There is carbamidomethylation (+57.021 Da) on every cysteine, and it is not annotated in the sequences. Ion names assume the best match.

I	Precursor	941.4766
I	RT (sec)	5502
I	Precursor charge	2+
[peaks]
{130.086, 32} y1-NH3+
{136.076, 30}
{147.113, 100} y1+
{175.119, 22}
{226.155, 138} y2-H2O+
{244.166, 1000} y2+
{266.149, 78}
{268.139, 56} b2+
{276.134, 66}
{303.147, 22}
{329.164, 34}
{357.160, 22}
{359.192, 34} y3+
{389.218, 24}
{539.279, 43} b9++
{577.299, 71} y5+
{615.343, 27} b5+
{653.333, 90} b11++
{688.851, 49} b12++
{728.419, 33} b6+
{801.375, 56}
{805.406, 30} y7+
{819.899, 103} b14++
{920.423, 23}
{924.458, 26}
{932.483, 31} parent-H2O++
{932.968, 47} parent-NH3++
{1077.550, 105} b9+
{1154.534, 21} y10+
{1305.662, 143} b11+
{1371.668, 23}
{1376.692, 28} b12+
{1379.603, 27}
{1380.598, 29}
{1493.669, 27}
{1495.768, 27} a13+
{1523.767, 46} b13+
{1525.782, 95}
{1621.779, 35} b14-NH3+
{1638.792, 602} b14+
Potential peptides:
* (pyro)-QRPIHLSFDIDAFDPK [99%]
Mods: cyclisation to pyroglutamate on the N-terminus | Backbone bonds with an ion: 9 of 15 | Source protein: Arginase-2, mitochondrial (Arg2, O08691) | Species: Mus musculus | Precursor neutral mass: 1880.939 Da

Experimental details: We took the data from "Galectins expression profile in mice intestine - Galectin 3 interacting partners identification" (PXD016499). The sample was sourced from Mus musculus. Experimental condition: strain: C57BL/6; material: jejunum enterocytes. The digest was prepared with trypsin. Which fragmentation method? HCD.